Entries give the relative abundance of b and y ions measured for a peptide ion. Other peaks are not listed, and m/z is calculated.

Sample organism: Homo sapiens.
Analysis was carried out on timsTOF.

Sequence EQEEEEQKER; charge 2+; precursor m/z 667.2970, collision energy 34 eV
peak 304.162 70 = y2, peak 387.151 57 = b3, peak 432.257 93 = y3, peak 516.194 97 = b4,
peak 560.315 27 = y4, peak 689.358 100 = y5, peak 818.400 83 = y6, peak 902.337 26 = b7,
peak 947.443 52 = y7, peak 1030.432 62 = b8, peak 1076.485 57 = y8, peak 1159.475 73 = b9

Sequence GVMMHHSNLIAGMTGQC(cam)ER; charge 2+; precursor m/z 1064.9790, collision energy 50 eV
peak 556.237 100 = b5, peak 693.296 36 = b6, peak 750.320 26 = y6, peak 780.328 41 = b7,
peak 881.360 13 = y7, peak 894.371 33 = b8, peak 938.382 50 = y8, peak 1007.455 36 = b9,
peak 1009.419 70 = y9, peak 1349.630 26 = y12, peak 1436.662 24 = y13, peak 1573.721 13 = y14

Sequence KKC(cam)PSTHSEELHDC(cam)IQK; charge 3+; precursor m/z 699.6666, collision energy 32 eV
peak 400.690 66 = y6++, peak 457.232 84 = y7++, peak 463.729 78 = b8++, peak 528.251 21 = b9++,
peak 548.286 44 = y4, peak 649.314 100 = b11++, peak 702.360 17 = b6, peak 775.357 15 = b13++,
peak 911.914 29 = b15++, peak 920.901 43 = y15++, peak 975.943 33 = b16++, peak 1184.536 59 = b10,
peak 1258.573 24 = y10

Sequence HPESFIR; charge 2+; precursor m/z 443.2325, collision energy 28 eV
peak 235.119 77 = b2, peak 451.194 42 = b4, peak 522.303 27 = y4, peak 598.262 49 = b5,
peak 651.346 54 = y5, peak 711.346 37 = b6, peak 748.399 100 = y6

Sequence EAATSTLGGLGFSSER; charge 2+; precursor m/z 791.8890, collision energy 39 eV
peak 272.124 55 = b3, peak 373.172 40 = b4, peak 391.194 45 = y3, peak 460.204 35 = b5,
peak 478.226 72 = y4, peak 561.251 14 = b6, peak 625.294 14 = y5, peak 674.336 90 = b7,
peak 682.315 100 = y6, peak 731.357 57 = b8, peak 795.400 43 = y7, peak 852.421 64 = y8,
peak 901.463 28 = b10, peak 909.442 55 = y9, peak 1022.527 72 = y10, peak 1123.574 80 = y11,
peak 1210.606 41 = y12, peak 1311.654 47 = y13

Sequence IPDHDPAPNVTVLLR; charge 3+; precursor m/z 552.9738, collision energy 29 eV
peak 288.203 46 = y2, peak 289.632 67 = b5++, peak 373.677 76 = b7++, peak 401.287 79 = y3,
peak 422.203 42 = b8++, peak 456.287 63 = y8++, peak 463.230 44 = b4, peak 479.225 49 = b9++,
peak 500.355 74 = y4, peak 528.759 7 = b10++, peak 578.257 40 = b5, peak 579.283 64 = b11++,
peak 601.403 100 = y5, peak 675.310 9 = b6, peak 700.472 32 = y6, peak 746.347 81 = b7,
peak 772.415 51 = y14++, peak 814.515 87 = y7, peak 911.567 29 = y8, peak 957.442 61 = b9,
peak 1056.511 20 = b10, peak 1079.657 43 = y10

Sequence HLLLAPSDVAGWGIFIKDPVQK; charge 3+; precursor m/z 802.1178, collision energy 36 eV
peak 251.150 92 = b2, peak 275.171 48 = y2, peak 374.240 94 = y3, peak 471.293 49 = y4,
peak 473.771 81 = b9++, peak 477.318 69 = b4, peak 509.290 93 = b10++, peak 548.355 77 = b5,
peak 586.320 17 = y5, peak 659.351 48 = b13++, peak 665.880 75 = y11++, peak 715.893 74 = b14++,
peak 789.427 61 = b15++, peak 827.499 23 = y7, peak 847.467 57 = b8, peak 928.999 56 = y17++,
peak 964.517 50 = y18++, peak 967.530 95 = b18++, peak 974.567 100 = y8, peak 1017.573 50 = b10,
peak 1021.060 60 = y19++, peak 1074.594 41 = b11, peak 1077.602 63 = y20++, peak 1134.144 41 = y21++

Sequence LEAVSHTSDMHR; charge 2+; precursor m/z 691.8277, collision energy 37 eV
peak 243.134 61 = b2, peak 312.178 15 = y2, peak 314.171 30 = b3, peak 413.239 28 = b4,
peak 443.218 97 = y3, peak 500.271 23 = b5, peak 558.245 13 = y4, peak 637.330 46 = b6,
peak 645.277 44 = y5, peak 738.378 24 = b7, peak 746.325 100 = y6, peak 825.410 20 = b8,
peak 883.384 46 = y7, peak 940.437 13 = b9, peak 970.416 84 = y8, peak 1069.484 27 = y9,
peak 1071.478 18 = b10, peak 1140.521 33 = y10, peak 1208.536 12 = b11, peak 1269.564 11 = y11

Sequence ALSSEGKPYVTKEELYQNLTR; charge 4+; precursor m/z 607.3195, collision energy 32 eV
peak 503.294 100 = y4, peak 518.775 65 = y8++, peak 631.343 71 = b12++, peak 631.352 48 = y5,
peak 647.344 84 = y10++, peak 697.867 90 = y11++, peak 760.386 36 = b14++, peak 770.404 40 = b8,
peak 794.416 66 = y6, peak 828.933 68 = y13++, peak 877.460 57 = y14++, peak 907.500 51 = y7,
peak 1019.510 89 = b18++, peak 1034.539 70 = y17++, peak 1036.542 30 = y8, peak 1078.055 72 = y18++,
peak 1165.585 96 = y9, peak 1394.727 53 = y11

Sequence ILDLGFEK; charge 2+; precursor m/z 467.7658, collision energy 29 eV
peak 227.175 76 = b2, peak 342.202 73 = b3, peak 480.245 52 = y4, peak 593.329 100 = y5,
peak 659.376 35 = b6, peak 708.356 56 = y6, peak 821.440 77 = y7

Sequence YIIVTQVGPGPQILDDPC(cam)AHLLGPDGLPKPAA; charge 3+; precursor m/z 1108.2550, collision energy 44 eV
peak 277.155 100 = b2, peak 386.240 24 = y4, peak 390.239 33 = b3, peak 483.293 40 = y5,
peak 489.307 52 = b4, peak 590.355 40 = b5, peak 643.367 37 = y13++, peak 653.398 41 = y7,
peak 718.413 38 = b6, peak 768.425 37 = y8, peak 817.482 91 = b7, peak 874.503 28 = b8,
peak 922.454 17 = y18++, peak 922.499 46 = y10, peak 978.996 18 = y19++, peak 1028.578 6 = b10,
peak 1035.583 40 = y11, peak 1148.094 36 = y22++, peak 1176.604 32 = y23++, peak 1225.131 37 = y24++,
peak 1253.642 40 = y25++, peak 1253.689 36 = b12, peak 1303.176 29 = y26++, peak 1367.205 33 = y27++,
peak 1417.729 39 = y28++